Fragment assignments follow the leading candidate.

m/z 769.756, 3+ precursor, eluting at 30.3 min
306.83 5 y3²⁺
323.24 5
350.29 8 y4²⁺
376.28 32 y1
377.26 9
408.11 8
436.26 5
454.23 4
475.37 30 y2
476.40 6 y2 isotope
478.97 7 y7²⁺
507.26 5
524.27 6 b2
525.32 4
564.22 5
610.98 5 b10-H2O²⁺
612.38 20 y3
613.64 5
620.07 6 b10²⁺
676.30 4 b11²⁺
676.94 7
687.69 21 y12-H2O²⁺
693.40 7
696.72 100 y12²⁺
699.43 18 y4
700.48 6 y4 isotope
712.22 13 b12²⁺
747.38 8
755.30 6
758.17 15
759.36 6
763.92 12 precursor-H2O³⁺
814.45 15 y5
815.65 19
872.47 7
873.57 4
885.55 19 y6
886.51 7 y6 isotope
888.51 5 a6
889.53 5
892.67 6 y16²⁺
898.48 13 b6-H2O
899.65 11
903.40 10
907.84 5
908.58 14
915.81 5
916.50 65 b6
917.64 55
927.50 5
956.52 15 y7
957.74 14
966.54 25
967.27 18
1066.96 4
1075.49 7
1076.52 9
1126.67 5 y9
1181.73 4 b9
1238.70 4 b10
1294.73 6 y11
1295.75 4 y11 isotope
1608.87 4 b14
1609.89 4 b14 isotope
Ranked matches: {"[+229.1629]-FFYAGTPPAGLAADSHVK[+229.1629]": 0.99}
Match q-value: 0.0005; Species: Homo sapiens; Observed mass: 2306.246 Da; Residues whose order the peaks leave open: F1-F2, Y3-T6, P8-A9

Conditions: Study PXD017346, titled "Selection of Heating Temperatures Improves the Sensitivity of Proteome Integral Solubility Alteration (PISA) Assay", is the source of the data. Species sampled: Homo sapiens. Sample details: material: cell line lysate. Protein cleavage by trypsin. These are CID spectra acquired on Orbitrap Fusion. Fragment tolerance: 0.5 m/z.